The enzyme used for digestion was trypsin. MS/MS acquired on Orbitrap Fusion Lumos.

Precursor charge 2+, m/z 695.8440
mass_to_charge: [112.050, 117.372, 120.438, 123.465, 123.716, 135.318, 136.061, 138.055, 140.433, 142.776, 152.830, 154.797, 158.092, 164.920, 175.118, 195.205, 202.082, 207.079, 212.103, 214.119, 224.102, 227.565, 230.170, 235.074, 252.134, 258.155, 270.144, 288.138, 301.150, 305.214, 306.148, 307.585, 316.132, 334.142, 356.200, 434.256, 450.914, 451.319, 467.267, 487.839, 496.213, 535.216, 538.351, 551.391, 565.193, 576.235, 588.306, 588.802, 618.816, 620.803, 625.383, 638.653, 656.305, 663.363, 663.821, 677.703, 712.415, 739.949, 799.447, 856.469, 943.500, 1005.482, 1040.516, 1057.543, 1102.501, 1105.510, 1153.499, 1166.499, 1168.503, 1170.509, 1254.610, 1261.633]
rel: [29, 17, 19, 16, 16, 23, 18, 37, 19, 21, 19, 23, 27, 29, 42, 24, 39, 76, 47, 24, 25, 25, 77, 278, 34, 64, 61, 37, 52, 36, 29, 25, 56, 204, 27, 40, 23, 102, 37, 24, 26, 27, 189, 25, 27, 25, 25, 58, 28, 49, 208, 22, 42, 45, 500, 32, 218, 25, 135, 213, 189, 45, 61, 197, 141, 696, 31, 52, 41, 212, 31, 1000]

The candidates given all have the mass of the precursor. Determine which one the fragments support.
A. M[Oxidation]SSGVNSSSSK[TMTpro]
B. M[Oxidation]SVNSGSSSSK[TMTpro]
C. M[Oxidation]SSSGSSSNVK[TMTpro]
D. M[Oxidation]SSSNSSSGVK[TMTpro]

B

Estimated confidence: 99%
Peak identities: 207.079: a2; 235.074: b2; 270.144: b3-CH4SO; 301.150: internal SVN; 305.214: intact tag; 306.148: a3; 316.132: b3-H2O; 334.142: b3; 451.319: y1; 535.216: b5; 538.351: y2; 625.383: y3; 712.415: y4; 799.447: y5; 856.469: y6; 943.500: y7; 1040.516: y8-NH3; 1057.543: y8